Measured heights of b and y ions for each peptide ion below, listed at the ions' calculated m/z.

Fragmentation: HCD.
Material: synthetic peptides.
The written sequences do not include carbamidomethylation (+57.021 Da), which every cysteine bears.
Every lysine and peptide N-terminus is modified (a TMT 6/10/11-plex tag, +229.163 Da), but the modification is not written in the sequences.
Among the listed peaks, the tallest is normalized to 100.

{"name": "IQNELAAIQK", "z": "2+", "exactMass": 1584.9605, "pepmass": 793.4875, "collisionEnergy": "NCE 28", "m_z": [343.254, 376.276, 471.313, 504.334, 585.356, 617.418, 688.456, 714.398, 759.493, 827.482, 872.577, 898.520, 969.557, 1001.619, 1082.641, 1115.662, 1210.699, 1243.721], "i": [100, 75, 48, 86, 22, 42, 53, 57, 61, 52, 39, 44, 41, 13, 38, 27, 22, 46], "assignment": ["b1", "y1", "b2", "y2", "b3", "y3", "y4", "b4", "y5", "b5", "y6", "b6", "b7", "y7", "b8", "y8", "b9", "y9"]}

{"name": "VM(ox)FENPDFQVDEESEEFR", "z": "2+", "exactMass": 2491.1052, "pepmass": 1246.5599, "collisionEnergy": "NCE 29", "m_z": [175.119, 322.187, 329.239, 451.230, 476.274, 580.273, 623.342, 667.305, 752.385, 796.347, 866.428, 925.390, 1040.417, 1078.508, 1139.485, 1225.576, 1267.544, 1353.635, 1414.612, 1452.703, 1529.639, 1567.730, 1626.692, 1696.773, 1740.735, 1825.815, 1869.777], "i": [19, 39, 55, 18, 17, 6, 11, 34, 33, 23, 54, 97, 21, 56, 12, 14, 18, 14, 100, 12, 10, 32, 60, 5, 30, 5, 10], "assignment": ["y1", "y2", "b1", "y3", "b2", "y4", "b3", "y5", "b4", "y6", "b5", "y7", "y8", "b7", "y9", "b8", "y10", "b9", "y11", "b10", "y12", "b11", "y13", "b12", "y14", "b13", "y15"]}

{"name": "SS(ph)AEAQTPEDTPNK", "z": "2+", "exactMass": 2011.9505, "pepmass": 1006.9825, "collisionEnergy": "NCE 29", "m_z": [317.202, 376.276, 484.201, 490.319, 555.238, 587.371, 684.280, 688.419, 755.317, 803.446, 883.376, 984.424, 1029.541, 1130.589, 1258.648, 1325.546, 1329.685, 1426.594, 1458.727, 1529.765], "i": [11, 23, 15, 3, 6, 55, 29, 100, 18, 13, 26, 10, 83, 32, 11, 28, 25, 3, 6, 12], "assignment": ["b1", "y1", "b2", "y2", "b3", "y3", "b4", "y4", "b5", "y5", "b6", "b7", "y7", "y8", "y9", "b10", "y10", "b11", "y11", "y12"]}

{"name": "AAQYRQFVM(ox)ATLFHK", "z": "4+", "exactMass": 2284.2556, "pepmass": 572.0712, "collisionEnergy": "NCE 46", "m_z": [257.171, 301.207, 330.705, 372.244, 376.276, 387.247, 410.237, 474.267, 489.606, 500.303, 513.335, 547.801, 597.335, 660.403, 663.366, 670.853, 706.371, 756.895, 773.487], "i": [40, 12, 6, 7, 100, 2, 11, 17, 1, 11, 44, 33, 31, 21, 4, 10, 4, 3, 3], "assignment": ["y2^2", "b1", "y3^2", "b2", "y1", "y4^2", "b5^2", "b6^2", "y10^3", "b3", "y2", "b7^2", "b8^2", "y3", "b4", "b9^2", "b10^2", "b11^2", "y4"]}

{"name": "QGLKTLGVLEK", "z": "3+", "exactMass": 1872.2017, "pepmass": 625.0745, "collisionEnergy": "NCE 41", "m_z": [358.229, 359.239, 376.276, 415.250, 443.300, 493.824, 494.816, 505.318, 528.334, 550.366, 578.876, 618.402, 628.411, 673.445, 684.953, 717.471, 729.987, 749.474, 758.497, 774.492, 885.592, 887.576, 986.640, 988.624, 1099.724, 1156.745, 1255.814, 1345.882, 1368.898], "i": [55, 5, 80, 34, 34, 51, 2, 52, 32, 38, 100, 63, 52, 15, 22, 18, 5, 18, 41, 71, 9, 29, 7, 32, 14, 14, 6, 3, 4], "assignment": ["b1", "y4^2", "y1", "b2", "b4^2", "b5^2", "y7^2", "y2", "b3", "b6^2", "b7^2", "y3", "b8^2", "y8^2", "b9^2", "y4", "y9^2", "b10^2", "y10^2", "y5", "b4", "y6", "b5", "y7", "b6", "b7", "b8", "y8", "b9"]}

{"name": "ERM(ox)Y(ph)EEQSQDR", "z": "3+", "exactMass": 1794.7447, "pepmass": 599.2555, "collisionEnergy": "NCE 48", "m_z": [175.119, 258.161, 290.146, 359.213, 418.204, 453.193, 505.237, 633.295, 762.338, 891.380], "i": [100, 26, 10, 22, 14, 3, 30, 14, 13, 6], "assignment": ["y1", "b2^2", "y2", "b1", "y3", "b4^2", "y4", "y5", "y6", "y7"]}

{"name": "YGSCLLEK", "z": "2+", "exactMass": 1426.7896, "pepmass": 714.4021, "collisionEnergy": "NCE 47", "m_z": [366.247, 376.276, 393.234, 450.255, 505.318, 537.287, 618.402, 697.318, 731.486, 810.402, 891.517, 923.486, 978.549, 1035.571, 1052.528], "i": [10, 100, 73, 45, 40, 48, 20, 80, 6, 25, 2, 8, 2, 2, 4], "assignment": ["y4^2", "y1", "b1", "b2", "y2", "b3", "y3", "b4", "y4", "b5", "y5", "b6", "y6", "y7", "b7"]}

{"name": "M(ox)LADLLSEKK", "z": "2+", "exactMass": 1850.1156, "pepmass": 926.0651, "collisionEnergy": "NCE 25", "m_z": [376.276, 377.206, 490.290, 561.327, 588.392, 645.905, 676.354, 733.534, 789.438, 949.608, 1062.692, 1118.596, 1175.776, 1290.803, 1361.840, 1474.925], "i": [25, 29, 17, 26, 71, 12, 79, 47, 16, 48, 23, 21, 100, 25, 21, 17], "assignment": ["y1", "b1", "b2", "b3", "y6^2", "y7^2", "b4", "y2", "b5", "y4", "y5", "b8", "y6", "y7", "y8", "y9"]}

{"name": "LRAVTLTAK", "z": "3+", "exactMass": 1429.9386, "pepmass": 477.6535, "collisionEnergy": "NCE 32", "m_z": [224.160, 250.181, 274.684, 285.700, 331.226, 335.234, 343.254, 376.276, 385.758, 442.300, 447.313, 492.824, 499.355, 528.342, 544.853, 548.361, 661.445, 762.492, 770.509, 861.561, 883.593, 932.598, 984.640, 1055.677], "i": [3, 21, 11, 11, 2, 11, 3, 59, 33, 34, 95, 36, 1, 13, 2, 100, 20, 8, 5, 2, 5, 3, 3, 3], "assignment": ["y2^2", "b2^2", "y3^2", "b3^2", "y4^2", "b4^2", "b1", "y1", "b5^2", "b6^2", "y2", "b7^2", "b2", "b8^2", "y8^2", "y3", "y4", "y5", "b5", "y6", "b6", "y7", "b7", "b8"]}

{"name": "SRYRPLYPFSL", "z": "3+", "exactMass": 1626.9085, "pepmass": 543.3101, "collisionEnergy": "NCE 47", "m_z": [132.102, 219.134, 237.155, 317.202, 396.738, 445.264, 473.303, 501.806, 583.338, 631.864, 636.367, 889.521, 1002.605], "i": [100, 58, 15, 9, 24, 38, 10, 96, 40, 12, 8, 5, 5], "assignment": ["y1", "y2", "b2^2", "b1", "b4^2", "b5^2", "b2", "b6^2", "b7^2", "b8^2", "b3", "b5", "b6"]}

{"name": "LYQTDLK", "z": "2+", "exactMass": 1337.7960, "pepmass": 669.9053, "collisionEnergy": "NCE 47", "m_z": [343.254, 376.276, 489.360, 506.318, 604.387, 634.376, 705.434, 735.424, 833.493, 850.451, 996.556], "i": [100, 46, 51, 31, 9, 14, 8, 3, 3, 18, 3], "assignment": ["b1", "y1", "y2", "b2", "y3", "b3", "y4", "b4", "y5", "b5", "y6"]}

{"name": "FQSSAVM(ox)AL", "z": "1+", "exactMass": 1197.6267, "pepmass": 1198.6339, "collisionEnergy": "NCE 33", "m_z": [350.174, 377.239, 505.297, 592.329, 679.361, 750.398, 849.467, 996.502, 1067.539], "i": [3, 30, 41, 29, 49, 100, 94, 16, 7], "assignment": ["y3", "b1", "b2", "b3", "b4", "b5", "b6", "b7", "b8"]}

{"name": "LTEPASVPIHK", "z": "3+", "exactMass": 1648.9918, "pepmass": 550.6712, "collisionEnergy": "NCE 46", "m_z": [257.171, 313.713, 343.254, 362.239, 376.276, 444.302, 513.335, 573.345, 626.419, 670.397, 723.471, 741.434, 828.466, 927.535], "i": [49, 4, 26, 2, 69, 24, 60, 100, 10, 11, 15, 24, 20, 2], "assignment": ["y2^2", "y3^2", "b1", "y4^2", "y1", "b2", "y2", "b3", "y3", "b4", "y4", "b5", "b6", "b7"]}

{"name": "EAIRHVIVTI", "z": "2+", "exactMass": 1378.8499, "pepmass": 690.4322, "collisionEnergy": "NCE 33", "m_z": [132.102, 233.150, 332.218, 359.213, 418.751, 430.250, 468.285, 511.329, 524.827, 543.334, 574.361, 624.885, 699.435, 837.531, 935.562, 950.615, 1021.652, 1048.646, 1147.715], "i": [3, 12, 2, 10, 8, 5, 34, 5, 76, 3, 100, 48, 7, 3, 4, 4, 8, 4, 4], "assignment": ["y1", "y2", "y3", "b1", "b5^2", "b2", "b6^2", "y9^2", "b7^2", "b3", "b8^2", "b9^2", "b4", "y7", "b6", "y8", "y9", "b7", "b8"]}